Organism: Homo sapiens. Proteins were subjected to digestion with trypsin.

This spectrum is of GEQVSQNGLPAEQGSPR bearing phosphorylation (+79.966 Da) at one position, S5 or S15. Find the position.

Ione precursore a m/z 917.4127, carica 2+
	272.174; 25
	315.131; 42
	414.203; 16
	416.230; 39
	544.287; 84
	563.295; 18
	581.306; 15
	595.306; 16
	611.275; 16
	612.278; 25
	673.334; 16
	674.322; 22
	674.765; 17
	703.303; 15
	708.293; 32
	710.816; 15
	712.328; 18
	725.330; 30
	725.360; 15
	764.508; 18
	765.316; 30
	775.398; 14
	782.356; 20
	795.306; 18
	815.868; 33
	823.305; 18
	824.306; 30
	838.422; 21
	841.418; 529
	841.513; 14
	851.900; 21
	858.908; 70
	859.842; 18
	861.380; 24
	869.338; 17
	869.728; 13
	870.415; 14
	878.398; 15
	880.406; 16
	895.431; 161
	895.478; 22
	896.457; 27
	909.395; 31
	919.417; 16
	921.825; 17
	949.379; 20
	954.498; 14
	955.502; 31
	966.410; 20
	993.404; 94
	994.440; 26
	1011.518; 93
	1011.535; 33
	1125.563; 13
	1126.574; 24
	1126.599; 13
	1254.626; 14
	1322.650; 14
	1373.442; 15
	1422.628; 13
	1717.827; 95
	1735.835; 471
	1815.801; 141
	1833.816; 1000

There is a fit between y8 at 841.418, b9 at 993.404 and y10 at 1011.518 and S5, and none between y8 at 841.418, b9 at 993.404 and y10 at 1011.518 and S15. GEQVS(ph)QNGLPAEQGSPR, with S5 as the site.

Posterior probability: 99%
Peak labels:
272.174	y2
315.131	b3
414.203	b4
416.230	y4
544.287	y5
563.295	y11 2+
611.275	b6-H3PO4
673.334	y6
710.816	y13 2+
725.330	b7-H3PO4
775.398	y15-H3PO4 2+
782.356	b8-H3PO4
795.306	a7
815.868	y15-NH3 2+
823.305	b7
841.418	y8
880.406	y16-NH3 2+
895.431	b9-H3PO4
954.498	y9
993.404	b9
1011.518	y10
1125.563	y11
1322.650	y13-H3PO4
1833.816	prec